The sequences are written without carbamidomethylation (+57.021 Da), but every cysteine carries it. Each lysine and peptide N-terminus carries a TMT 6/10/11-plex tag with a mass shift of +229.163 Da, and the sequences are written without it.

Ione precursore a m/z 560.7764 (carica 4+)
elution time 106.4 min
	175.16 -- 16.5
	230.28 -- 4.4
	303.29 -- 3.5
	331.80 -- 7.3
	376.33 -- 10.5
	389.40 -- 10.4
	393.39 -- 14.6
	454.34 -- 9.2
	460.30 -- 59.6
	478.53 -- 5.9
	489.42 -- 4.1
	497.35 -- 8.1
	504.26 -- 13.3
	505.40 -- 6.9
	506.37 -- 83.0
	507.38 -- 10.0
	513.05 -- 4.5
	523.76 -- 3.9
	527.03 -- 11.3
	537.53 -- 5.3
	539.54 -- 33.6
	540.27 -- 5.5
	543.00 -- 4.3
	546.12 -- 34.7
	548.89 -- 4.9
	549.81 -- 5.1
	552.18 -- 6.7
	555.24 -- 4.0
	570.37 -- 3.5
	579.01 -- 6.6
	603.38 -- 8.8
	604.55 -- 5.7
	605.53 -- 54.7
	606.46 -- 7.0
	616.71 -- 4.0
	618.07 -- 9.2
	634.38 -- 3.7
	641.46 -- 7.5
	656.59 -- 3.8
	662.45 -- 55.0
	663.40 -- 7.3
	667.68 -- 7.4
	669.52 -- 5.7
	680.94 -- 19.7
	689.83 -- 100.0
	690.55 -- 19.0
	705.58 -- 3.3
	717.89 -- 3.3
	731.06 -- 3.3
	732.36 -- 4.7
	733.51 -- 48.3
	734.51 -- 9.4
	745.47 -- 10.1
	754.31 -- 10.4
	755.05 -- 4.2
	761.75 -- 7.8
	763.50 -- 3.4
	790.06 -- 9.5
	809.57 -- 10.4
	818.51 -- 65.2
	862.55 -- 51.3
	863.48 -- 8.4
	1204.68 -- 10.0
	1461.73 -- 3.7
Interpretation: not identified
Measured neutral mass: 2239.076 Da

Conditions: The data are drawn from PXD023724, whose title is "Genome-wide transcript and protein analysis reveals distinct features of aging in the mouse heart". Sample species: Mus musculus. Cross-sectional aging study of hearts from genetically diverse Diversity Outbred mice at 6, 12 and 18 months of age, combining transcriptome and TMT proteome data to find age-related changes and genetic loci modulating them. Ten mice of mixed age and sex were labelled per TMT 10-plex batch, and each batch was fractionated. Conditions of this sample: strain: Diversity Outbred; material: heart; mixed in run: 10 mice of ages 6, 12 and 18 months, both sexes. Protease for the digest: trypsin. Mass spectrometer Orbitrap Fusion, fragmentation CID. Fragments were measured at unit resolution, so match them within 0.5 m/z.